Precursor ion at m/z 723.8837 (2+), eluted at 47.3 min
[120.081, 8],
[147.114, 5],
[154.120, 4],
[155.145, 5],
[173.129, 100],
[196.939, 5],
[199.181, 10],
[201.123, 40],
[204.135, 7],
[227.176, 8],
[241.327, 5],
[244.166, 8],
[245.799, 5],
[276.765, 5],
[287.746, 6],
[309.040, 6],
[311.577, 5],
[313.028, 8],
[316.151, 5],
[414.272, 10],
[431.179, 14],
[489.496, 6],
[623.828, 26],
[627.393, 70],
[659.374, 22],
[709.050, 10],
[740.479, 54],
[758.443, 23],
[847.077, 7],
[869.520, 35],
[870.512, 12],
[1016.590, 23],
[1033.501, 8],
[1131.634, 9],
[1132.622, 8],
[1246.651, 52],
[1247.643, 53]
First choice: TVDDFEIGRPLGK 0.99
Modified residues: none
Calculated mass: 1445.7514 Da
Precursor mass error: +1.0 ppm
Intensity explained: 68%
Bond coverage: 9 of 12
Protein's organism: Homo sapiens
Residues whose order the peaks leave open: T1-V2, G8-R9, P10-L11
Peak assignments: 173.129 (a2), 627.393 (y6), 740.479 (y7), 1246.651 (y11), 201.123 (b2), 869.520 (y8), 623.828 (y11(2+)), 1016.590 (y9), 431.179 (b4), 414.272 (y4), 1131.634 (y10), 1033.501 (b9), 120.081 (imm F), 204.135 (y2), 147.114 (y1), 316.151 (b3)

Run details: The sample was prepared from Homo sapiens. Method used for fragmentation: HCD.